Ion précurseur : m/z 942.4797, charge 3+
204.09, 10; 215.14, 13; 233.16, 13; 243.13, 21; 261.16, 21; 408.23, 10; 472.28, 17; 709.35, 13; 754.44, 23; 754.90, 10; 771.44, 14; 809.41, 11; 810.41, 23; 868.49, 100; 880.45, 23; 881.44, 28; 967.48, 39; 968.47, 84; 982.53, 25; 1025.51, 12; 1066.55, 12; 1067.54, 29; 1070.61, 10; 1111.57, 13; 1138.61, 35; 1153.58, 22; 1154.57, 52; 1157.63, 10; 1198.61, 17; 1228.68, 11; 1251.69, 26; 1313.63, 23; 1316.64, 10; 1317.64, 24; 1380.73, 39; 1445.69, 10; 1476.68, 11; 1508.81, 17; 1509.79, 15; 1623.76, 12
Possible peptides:
  LELELRPTGEIEQYSVSATYELQ(deam)R 90%
Error: +1.5 ppm | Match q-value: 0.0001 | Protein: Apolipoprotein B-100 (APOB, P04114) | Protein's organism: Homo sapiens | Residues the ladder does not order: L1-E2, L3-R6, P7-E10, Y20-R24
Ion assignments:
y5+	709.35
y6+	810.41
y7+	881.44
y8+	968.47
y9+	1067.54
y10+	1154.57
y11+	1317.64
y12+	1445.69
b2+	243.13
b6+	754.44
b10+	1138.61
b11+	1251.69
b12+	1380.73
b13+	1508.81
b13++	754.90
a2+	215.14

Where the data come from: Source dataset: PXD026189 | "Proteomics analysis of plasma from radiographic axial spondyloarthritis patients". The sample under study is from Homo sapiens. The enzyme used for digestion was trypsin. Spectrometer: Q Exactive HF.